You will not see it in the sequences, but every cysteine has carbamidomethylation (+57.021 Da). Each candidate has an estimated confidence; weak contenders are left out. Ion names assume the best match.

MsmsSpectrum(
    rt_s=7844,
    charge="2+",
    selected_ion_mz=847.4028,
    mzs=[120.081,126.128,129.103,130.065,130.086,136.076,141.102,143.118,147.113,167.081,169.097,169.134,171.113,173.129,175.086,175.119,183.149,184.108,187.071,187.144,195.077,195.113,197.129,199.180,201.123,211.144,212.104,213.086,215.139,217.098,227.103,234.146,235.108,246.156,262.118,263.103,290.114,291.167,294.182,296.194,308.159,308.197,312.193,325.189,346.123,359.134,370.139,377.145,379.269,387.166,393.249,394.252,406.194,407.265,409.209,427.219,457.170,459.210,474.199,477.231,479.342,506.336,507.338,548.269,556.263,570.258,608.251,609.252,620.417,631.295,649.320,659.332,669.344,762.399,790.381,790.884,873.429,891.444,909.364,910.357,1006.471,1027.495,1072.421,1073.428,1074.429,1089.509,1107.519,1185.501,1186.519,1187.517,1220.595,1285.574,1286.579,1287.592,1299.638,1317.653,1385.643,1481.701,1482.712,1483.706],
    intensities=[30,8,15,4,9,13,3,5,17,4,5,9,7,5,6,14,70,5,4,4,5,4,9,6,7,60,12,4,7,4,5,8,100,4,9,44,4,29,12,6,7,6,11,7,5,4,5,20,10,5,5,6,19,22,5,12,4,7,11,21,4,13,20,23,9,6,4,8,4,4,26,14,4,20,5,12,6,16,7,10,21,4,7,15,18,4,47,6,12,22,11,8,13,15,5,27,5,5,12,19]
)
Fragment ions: imm. F (120.081), y1-18 (129.103), y1-17 (130.086), y1 (147.113), PL-28 internal (183.149), NP-28 internal (184.108), AD internal (187.071), LT-28 internal (187.144), LT-18 internal (197.129), PL internal (211.144), NP internal (212.104), LT internal (215.139), y2 (234.146), a2 (235.108), FN internal (262.118), b2 (263.103), y3 (291.167), PLT-18 internal (294.182), PLT internal (312.193), NPL internal (325.189), TDE internal (346.123), b3-18 (359.134), b3 (377.145), y4 (406.194), PLTD internal (427.219), b4-17 (457.170), LTDE internal (459.210), b4 (474.199), y5 (477.231), y6 (548.269), PLTDE internal (556.263), b5-17 (570.258), y7 (649.320), y13^2+ (659.332), PLTDEL internal (669.344), y8 (762.399), y9-18 (873.429), y9 (891.444), y10 (1006.471), y11-18 (1089.509), y11 (1107.519), y12 (1220.595), y13-18 (1299.638), y13 (1317.653)
Proposed peptide: DFNPLTDELTAADGSK, 99%
Error: +4.0 ppm | Share of listed intensity explained: 64% | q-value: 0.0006 | Protein: Probable aconitate hydratase, mitochondrial (aco-2, P34455) | Protein positions: 503-518 | Species: Caenorhabditis elegans | Measured neutral mass: 1692.791 Da | Peptide ends: one end was not made by the enzyme | Residues whose order the peaks leave open: D1-F2

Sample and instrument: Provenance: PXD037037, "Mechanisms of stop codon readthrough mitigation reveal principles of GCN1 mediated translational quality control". The study covers Caenorhabditis elegans and Homo sapiens. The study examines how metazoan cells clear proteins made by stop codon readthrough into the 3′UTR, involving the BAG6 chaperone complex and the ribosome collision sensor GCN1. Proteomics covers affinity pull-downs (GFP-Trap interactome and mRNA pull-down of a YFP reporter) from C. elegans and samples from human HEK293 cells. Digest: trypsin. MS/MS on Q Exactive HF, fragmentation by HCD.